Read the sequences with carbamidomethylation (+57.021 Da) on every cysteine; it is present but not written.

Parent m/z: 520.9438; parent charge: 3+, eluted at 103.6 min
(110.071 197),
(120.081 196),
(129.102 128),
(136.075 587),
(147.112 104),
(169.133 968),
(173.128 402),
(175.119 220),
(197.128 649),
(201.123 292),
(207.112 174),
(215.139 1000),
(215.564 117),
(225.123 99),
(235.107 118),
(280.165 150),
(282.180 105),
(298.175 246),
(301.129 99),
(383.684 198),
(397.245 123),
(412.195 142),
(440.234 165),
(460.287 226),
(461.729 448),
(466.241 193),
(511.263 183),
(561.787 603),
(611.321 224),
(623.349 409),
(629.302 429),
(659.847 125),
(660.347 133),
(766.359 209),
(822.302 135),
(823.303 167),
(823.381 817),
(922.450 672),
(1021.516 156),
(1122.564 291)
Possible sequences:
1) ELPVTVVGHYYQR - 99%
PTMs: none | Formula: C72H109N19O20 | Error: -0.0 ppm | Bonds covered: 10 of 12 | Residues the ladder does not order: E1-L2, Y11-Q12
Fragment ions: {"175.12": "y1", "466.24": "y3", "629.30": "y4", "766.36": "y5", "383.68": "y5 2+", "823.38": "y6", "412.20": "y6 2+", "922.45": "y7", "461.73": "y7 2+", "1021.52": "y8", "511.26": "y8 2+", "1122.56": "y9", "561.79": "y9 2+", "611.32": "y10 2+", "659.85": "y11 2+", "440.23": "y11 3+", "225.12": "b2-H2O", "215.14": "a2", "169.13": "int. PV-CO", "173.13": "int. VT-CO", "197.13": "int. PV", "201.12": "int. VT", "280.17": "int. PVT-H2O", "298.18": "int. PVT", "301.13": "int. HY", "397.25": "int. PVTV", "110.07": "H immonium", "136.08": "Y immonium", "660.35": "y11 2+ 13C"}

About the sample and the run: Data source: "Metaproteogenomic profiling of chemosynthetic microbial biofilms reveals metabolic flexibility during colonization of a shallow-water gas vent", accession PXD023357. The sample: organism: microbial mat metagenome (Epsilon- and Gammaproteobacteria); material: filamentous microbial biofilm; setting: shallow-water marine gas vent, about 3 m depth; extract: total protein, Laemmli buffer and urea, in-gel trypsin digest; method: label-free nanoLC-MS/MS, C18, Q Exactive HF, data-dependent acquisition. Protease for the digest: trypsin.